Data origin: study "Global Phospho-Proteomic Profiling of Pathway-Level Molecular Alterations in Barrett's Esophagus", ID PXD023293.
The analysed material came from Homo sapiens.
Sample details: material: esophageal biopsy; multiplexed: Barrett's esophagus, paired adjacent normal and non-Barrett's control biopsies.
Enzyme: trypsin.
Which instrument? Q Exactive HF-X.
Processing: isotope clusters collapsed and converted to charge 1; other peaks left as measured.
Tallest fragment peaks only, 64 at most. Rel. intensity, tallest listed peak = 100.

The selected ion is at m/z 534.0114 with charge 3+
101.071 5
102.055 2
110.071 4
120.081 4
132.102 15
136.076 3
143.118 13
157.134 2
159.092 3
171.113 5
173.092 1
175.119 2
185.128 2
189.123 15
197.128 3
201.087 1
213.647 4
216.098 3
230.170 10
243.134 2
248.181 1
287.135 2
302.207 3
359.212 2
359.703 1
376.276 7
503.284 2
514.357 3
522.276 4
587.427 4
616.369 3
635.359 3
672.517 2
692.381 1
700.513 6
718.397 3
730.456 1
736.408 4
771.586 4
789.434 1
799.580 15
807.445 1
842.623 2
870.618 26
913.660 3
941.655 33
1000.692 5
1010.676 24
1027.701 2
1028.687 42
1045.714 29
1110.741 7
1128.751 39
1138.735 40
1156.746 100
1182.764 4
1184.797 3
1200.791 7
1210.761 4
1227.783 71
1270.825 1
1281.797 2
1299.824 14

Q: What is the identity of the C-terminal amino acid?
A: L/I (leucine or isoleucine).

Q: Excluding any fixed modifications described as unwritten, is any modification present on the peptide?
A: Yes, report a TMT 6/10/11-plex tag on the N-terminus and a TMT 6/10/11-plex tag on K1.

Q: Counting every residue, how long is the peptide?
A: Peptide length = 12 residues.

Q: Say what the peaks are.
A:
1156.75: b7
1227.78: b8
1028.69: b6
1138.74: b7-H2O
1128.75: a7
941.66: b5
870.62: b4
1010.68: b6-H2O
799.58: b3
189.12: y2
132.10: y1
230.17: whole tag
700.51: b2
101.07: immonium Q
171.11: y2-H2O
1000.69: a6
1210.76: b8-NH3
771.59: a3
587.43: b1
913.66: a5
302.21: y3
216.10: SQ internal
157.13: AL-CO internal
672.52: a2
842.62: a4
287.14: ASQ internal
1281.80: b9-NH3
185.13: AL internal

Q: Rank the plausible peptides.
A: [TMT6plex]-K[TMT6plex]LVAASQAALGL 0.99

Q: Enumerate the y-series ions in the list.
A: y1, y2 and y3.

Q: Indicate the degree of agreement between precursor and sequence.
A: The m/z should be 534.0115 in theory, so the error is -0.1 ppm.